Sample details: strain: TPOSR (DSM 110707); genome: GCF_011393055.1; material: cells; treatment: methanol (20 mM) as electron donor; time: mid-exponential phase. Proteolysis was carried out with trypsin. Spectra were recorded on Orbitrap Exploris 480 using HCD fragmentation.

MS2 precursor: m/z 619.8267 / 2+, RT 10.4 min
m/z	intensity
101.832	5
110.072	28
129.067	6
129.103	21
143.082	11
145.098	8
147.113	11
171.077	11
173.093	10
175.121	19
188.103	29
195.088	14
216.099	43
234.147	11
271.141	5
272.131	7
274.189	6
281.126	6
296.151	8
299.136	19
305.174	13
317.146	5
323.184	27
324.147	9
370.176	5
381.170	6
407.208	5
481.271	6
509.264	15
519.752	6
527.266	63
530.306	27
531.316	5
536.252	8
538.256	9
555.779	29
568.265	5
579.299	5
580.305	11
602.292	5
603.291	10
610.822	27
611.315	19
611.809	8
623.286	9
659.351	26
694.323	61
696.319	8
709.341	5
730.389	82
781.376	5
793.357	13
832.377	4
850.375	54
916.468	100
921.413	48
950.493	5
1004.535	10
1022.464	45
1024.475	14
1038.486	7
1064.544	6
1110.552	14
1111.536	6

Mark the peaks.
y1 +R (175.121); y5 (530.306); y6 +E (659.351); y7 +A (730.389); y8 +W (916.468); y9^2 +H (527.266); y10 +G (1110.552); y10^2 (555.779); b3 +KGH (323.184); b4 +W (509.264); b5 +A (580.305); b6 +E (709.341); b9 +GAI (950.493); b10 +N (1064.544); b3-18 (305.174); a4 (481.271); prec-18^2 (610.822); prec-17^2 (611.315); internal-GA (129.067); internal-GH (195.088); internal-HW-28 (296.151); internal-HW (324.147); internal-GHW (381.170); immonium H (110.072)

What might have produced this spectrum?
KGHWAEGAINR
Confidence: 0.99

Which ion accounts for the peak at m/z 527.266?
At m/z 527.266: y9^2, corresponding to the last 9 residues (HWAEGAINR), charge 2+.

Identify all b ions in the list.
b3, b4, b5, b6, b9 and b10.

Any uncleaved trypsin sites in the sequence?
1 left uncut: after K1.